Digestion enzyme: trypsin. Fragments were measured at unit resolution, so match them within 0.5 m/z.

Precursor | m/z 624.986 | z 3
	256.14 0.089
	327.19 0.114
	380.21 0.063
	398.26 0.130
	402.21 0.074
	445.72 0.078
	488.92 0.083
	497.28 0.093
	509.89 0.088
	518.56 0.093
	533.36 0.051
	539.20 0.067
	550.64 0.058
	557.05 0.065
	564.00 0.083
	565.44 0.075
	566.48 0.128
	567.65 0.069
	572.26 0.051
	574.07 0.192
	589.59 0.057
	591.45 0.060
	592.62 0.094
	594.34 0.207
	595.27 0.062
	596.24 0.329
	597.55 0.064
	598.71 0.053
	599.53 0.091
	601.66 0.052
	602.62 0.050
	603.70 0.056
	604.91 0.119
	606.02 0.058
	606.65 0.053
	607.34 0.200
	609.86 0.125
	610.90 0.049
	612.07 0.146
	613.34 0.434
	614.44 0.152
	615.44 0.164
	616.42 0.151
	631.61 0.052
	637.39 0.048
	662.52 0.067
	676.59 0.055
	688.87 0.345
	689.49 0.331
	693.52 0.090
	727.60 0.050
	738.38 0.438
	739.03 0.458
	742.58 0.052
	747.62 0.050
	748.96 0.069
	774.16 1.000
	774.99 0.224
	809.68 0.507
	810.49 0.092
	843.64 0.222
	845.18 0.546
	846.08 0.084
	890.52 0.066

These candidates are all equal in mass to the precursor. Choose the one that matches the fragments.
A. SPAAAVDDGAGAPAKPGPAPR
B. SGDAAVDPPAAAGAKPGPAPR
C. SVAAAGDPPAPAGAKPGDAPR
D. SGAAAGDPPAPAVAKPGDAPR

The answer is A, SPAAAVDDGAGAPAKPGPAPR.

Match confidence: 0.99
Fragment annotation:
m/z 774.16: y(17)++
m/z 845.18: y(19)++
m/z 809.68: y(18)++
m/z 738.38: y(16)++
m/z 688.87: y(15)++ or b(16)++
m/z 596.24: y(20)+++
m/z 594.34: y(6)
m/z 574.07: y(13)++
m/z 398.26: b(5)
m/z 327.19: b(4)
m/z 497.28: y(5) or b(6)
m/z 256.14: b(3)
m/z 509.89: y(11)++
m/z 890.52: y(9)
m/z 380.21: b(5)-H2O
m/z 595.27: y(6) isotope